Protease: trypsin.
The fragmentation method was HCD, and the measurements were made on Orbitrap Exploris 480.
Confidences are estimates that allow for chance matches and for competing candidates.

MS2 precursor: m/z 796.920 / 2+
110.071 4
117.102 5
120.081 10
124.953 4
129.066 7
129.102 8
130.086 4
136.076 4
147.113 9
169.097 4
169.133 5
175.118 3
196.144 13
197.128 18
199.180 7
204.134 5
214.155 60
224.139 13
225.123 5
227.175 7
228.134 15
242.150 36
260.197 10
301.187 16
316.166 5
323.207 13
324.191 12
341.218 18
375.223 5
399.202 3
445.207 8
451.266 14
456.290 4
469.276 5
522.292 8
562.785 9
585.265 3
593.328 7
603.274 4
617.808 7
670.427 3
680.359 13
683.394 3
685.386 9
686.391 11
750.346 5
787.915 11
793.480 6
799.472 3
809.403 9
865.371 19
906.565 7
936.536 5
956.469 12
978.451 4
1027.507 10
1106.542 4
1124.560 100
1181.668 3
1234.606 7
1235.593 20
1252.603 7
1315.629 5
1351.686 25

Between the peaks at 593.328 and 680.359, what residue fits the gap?
Peak-to-peak difference 87.031; matches serine (S), residue mass 87.032.

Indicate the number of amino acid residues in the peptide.
The peptide is 14 residues long.

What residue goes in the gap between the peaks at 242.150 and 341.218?
A residue mass of 99.068, that of valine (V), matches the observed gap of 99.068.

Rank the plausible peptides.
QIVQPAFESAFDLK, 0.99

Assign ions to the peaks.
| m/z | ion |
|---|---|
| 120.081 | imm F |
| 129.102 | y1-H2O |
| 130.086 | y1-NH3 |
| 147.113 | y1 |
| 169.097 | internal-PA |
| 214.155 | a2 |
| 224.139 | b2-H2O |
| 225.123 | b2-NH3 |
| 228.134 | internal-VQ |
| 242.150 | b2 |
| 260.197 | y2 |
| 316.166 | internal-PAF |
| 323.207 | b3-H2O |
| 324.191 | b3-NH3 |
| 341.218 | b3 |
| 375.223 | y3 |
| 445.207 | internal-PAFE |
| 451.266 | b4-H2O |
| 469.276 | b4 |
| 522.292 | y4 |
| 562.785 | y10++ |
| 593.328 | y5 |
| 603.274 | internal-PAFESA |
| 617.808 | y11-H2O++ |
| 680.359 | y6 |
| 787.915 | parent-H2O++ |
| 809.403 | y7 |
| 956.469 | y8 |
| 1027.507 | y9 |
| 1106.542 | y10-H2O |
| 1124.560 | y10 |
| 1234.606 | y11-H2O |
| 1235.593 | y11-NH3 |
| 1315.629 | b12-H2O |
| 1351.686 | y12 |

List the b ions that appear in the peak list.
b2, b3 and b4.

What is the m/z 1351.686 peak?
mz=1351.686; ion=y12; description=the last 12 residues (VQPAFESAFDLK), charge 1+

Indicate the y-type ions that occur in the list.
y1, y2, y3, y4, y5, y6, y7, y8, y9, y10 and y12.